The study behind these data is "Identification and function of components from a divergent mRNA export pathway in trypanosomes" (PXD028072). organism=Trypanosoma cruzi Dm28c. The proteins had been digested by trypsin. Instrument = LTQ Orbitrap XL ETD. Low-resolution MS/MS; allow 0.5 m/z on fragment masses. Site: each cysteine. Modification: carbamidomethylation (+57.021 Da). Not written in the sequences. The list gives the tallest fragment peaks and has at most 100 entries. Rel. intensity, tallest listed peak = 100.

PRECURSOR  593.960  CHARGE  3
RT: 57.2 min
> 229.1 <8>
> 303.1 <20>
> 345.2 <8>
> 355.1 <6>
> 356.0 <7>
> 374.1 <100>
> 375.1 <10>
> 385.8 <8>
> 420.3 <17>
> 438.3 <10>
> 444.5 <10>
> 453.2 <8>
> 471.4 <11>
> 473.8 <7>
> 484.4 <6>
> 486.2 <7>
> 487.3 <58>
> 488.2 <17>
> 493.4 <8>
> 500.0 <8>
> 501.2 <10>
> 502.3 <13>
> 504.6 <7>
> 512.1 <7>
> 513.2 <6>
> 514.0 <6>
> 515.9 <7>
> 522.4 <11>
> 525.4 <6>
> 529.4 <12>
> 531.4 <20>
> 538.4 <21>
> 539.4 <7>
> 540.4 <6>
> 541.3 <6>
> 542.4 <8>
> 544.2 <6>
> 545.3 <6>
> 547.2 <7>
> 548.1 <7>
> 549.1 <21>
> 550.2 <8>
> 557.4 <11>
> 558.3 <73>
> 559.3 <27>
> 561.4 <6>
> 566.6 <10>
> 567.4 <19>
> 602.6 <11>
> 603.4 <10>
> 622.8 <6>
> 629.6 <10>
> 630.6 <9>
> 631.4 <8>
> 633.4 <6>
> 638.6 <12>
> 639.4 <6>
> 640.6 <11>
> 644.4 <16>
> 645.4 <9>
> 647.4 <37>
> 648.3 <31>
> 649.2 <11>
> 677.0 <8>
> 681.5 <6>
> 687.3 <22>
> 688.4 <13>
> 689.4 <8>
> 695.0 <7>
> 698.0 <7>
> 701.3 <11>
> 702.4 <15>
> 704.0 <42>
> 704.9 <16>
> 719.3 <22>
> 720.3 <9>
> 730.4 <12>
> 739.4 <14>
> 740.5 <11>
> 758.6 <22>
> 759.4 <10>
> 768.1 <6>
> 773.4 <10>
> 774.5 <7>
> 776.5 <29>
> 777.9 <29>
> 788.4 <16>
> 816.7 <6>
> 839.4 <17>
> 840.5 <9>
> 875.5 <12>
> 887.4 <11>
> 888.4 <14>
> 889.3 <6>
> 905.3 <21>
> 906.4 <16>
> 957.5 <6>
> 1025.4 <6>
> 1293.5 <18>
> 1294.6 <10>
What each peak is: 303.1 (y2+ +QR), 374.1 (y3+ +A), 487.3 (y4+ +I), 558.3 (y5+ +A), 687.3 (y6+ +E), 788.4 (y7+ +T), 875.5 (y8+ +S), 438.3 (y8++), 531.4 (y9++ +W), 640.6 (y11++ +FA), 776.5 (y14++ +TGN), 229.1 (b2+ +LD), 501.2 (b5+ +TGN), 719.3 (b7+ +FA), 905.3 (b8+ +W), 453.2 (b8++), 547.2 (b10++ +ST), 1293.5 (b12+ +EA), 647.4 (b12++), 704.0 (b13++ +I), 739.4 (b14++ +A), 522.4 (y9-H2O++), 701.3 (b7-H2O+), 887.4 (b8-H2O+), 538.4 (b10-H2O++), 730.4 (b14-H2O++), 375.1 (y3+ M+1), 488.2 (y4+ M+1), 559.3 (y5+ M+1), 688.4 (y6+ M+1), 720.3 (b7+ M+1), 1294.6 (b12+ M+1)
ID: LDTGNFAWSTEAIAQR, 99%
Theoretical neutral mass: 1778.8588 Da; Share of listed intensity explained: 51%; Bonds covered: 10 of 15; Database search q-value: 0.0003; From protein: 40S ribosomal protein S8 (TCDM_07254, V5BJK3); Position in protein: 95-110; Protein's organism: Trypanosoma cruzi; Neutral mass: 1778.858 Da